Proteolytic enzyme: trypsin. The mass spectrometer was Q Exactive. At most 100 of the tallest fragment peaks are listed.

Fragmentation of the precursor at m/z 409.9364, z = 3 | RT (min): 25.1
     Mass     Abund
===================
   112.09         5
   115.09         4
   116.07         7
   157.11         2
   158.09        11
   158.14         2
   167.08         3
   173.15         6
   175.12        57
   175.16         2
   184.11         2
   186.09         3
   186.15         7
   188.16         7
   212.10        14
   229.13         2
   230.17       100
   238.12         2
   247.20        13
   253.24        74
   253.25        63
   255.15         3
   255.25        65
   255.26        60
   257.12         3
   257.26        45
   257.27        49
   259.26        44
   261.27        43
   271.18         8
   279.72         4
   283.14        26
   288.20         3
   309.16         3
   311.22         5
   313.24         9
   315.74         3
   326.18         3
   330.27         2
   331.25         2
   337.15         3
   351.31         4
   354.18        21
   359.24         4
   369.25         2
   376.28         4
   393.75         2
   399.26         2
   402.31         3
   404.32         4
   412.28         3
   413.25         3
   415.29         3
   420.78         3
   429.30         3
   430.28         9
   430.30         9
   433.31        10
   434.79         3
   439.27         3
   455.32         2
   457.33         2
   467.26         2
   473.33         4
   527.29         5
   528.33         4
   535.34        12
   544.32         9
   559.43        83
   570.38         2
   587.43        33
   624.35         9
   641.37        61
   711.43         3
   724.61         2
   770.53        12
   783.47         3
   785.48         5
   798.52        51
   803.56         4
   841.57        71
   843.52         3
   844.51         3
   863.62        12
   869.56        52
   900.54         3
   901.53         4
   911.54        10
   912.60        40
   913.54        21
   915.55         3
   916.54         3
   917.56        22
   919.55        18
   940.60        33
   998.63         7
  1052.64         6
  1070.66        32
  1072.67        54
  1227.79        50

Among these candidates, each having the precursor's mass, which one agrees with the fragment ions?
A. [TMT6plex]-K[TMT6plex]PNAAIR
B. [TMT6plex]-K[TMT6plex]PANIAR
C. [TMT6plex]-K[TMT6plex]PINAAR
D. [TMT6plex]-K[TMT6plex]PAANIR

A, sequence [TMT6plex]-K[TMT6plex]PNAAIR. A count of matched b and y ions gives 10 for A, 6 for B, 4 for C and 6 for D.

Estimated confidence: 99%
Fragment matches: [(112.09, "imm. R-17"), (157.11, "y_1-18"), (158.09, "y_1-17"), (175.12, "y_1"), (230.17, "whole tag"), (257.12, "int NAA"), (271.18, "y_2-17"), (283.14, "int PNA"), (288.20, "y_2"), (354.18, "int PNAA"), (359.24, "y_3"), (413.25, "y_4-17"), (430.28, "y_4"), (467.26, "int PNAAI"), (527.29, "y_5-17"), (544.32, "y_5"), (559.43, "a_1"), (587.43, "b_1"), (624.35, "y_6-17"), (641.37, "y_6"), (770.53, "a_3"), (798.52, "b_3"), (841.57, "a_4"), (869.56, "b_4"), (912.60, "a_5"), (940.60, "b_5"), (1227.79, "precursor")]